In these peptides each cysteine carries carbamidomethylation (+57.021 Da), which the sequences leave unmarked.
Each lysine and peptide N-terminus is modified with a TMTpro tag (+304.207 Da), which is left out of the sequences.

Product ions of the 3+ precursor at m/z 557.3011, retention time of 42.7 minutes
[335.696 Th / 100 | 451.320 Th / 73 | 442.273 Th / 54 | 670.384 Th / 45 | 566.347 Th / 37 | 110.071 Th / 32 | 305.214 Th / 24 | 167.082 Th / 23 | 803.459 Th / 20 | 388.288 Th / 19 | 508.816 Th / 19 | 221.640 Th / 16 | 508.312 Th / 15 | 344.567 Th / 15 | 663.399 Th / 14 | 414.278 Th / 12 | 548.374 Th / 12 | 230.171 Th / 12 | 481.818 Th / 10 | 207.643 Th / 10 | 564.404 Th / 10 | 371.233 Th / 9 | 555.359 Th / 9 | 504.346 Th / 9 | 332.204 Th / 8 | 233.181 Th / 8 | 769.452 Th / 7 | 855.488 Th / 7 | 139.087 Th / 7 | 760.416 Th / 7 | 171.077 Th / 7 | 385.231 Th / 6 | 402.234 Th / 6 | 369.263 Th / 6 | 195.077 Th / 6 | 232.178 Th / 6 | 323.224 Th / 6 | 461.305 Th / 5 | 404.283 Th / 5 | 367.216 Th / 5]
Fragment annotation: 451.32: y1; 566.35: y2; 663.40: y3; 332.20: y3^2; 442.27: b1; 221.64: b1^2; 555.36: b2; 670.38: b3; 335.70: b3^2; 769.45: b4; 385.23: b4^2; 803.46: y5-H3PO4; 402.23: y5-H3PO4^2; 414.28: a1; 110.07: Imm-H; 305.21: intact tag
What it could be:
* HLDVAS(+79.97)PDK (prob. 0.99)
PTMs: phosphorylation on S6 | Formula: C58[13C]14H119N14[15N]4O24P | Precursor error: +4.9 ppm | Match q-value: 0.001 | Precursor neutral mass: 1668.881 Da | Cleavage: one end was not made by the enzyme

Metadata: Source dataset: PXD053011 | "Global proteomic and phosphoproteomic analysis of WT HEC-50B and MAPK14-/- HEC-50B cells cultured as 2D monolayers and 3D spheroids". The sample was sourced from Homo sapiens. The sample: strain: HEC-50B; material: cells; time: 12 days culture; extract: phosphopeptides (Fe-NTA enrichment); mixed conditions: wild type and MAPK14 knockout, 2D monolayer and 3D spheroid; fraction: 2. Peptides were generated by digestion with trypsin. Data were collected with HCD fragmentation on Orbitrap Exploris 480.